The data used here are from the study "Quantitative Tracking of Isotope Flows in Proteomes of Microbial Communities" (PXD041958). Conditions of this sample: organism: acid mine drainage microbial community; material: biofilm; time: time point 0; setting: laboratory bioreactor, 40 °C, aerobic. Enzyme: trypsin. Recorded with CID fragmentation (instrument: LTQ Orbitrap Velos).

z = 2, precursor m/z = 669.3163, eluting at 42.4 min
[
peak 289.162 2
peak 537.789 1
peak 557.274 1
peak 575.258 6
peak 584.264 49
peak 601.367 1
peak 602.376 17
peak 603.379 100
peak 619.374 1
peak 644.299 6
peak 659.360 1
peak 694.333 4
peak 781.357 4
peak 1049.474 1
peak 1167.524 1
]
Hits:
  GIPTGMHPEQ[+0.9840]NR	85%
Modified residues: deamidation on Q10 | Elemental formula: C55H88N18O19S | Theoretical neutral mass: 1336.6194 Da | Mass error: -1.0 ppm | Bonds covered: 4 of 11 | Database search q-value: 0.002 | Order not fixed by the main ion series: G1-I2, P3-M6, P8-Q10, N11-R12
Fragment annotation:
  289.16 y2
  557.27 b6
  575.26 y10-H2O(2+)
  584.26 y10(2+)
  644.30 y5
  694.33 b7
  781.36 y6
  1049.47 b10
  1167.52 y10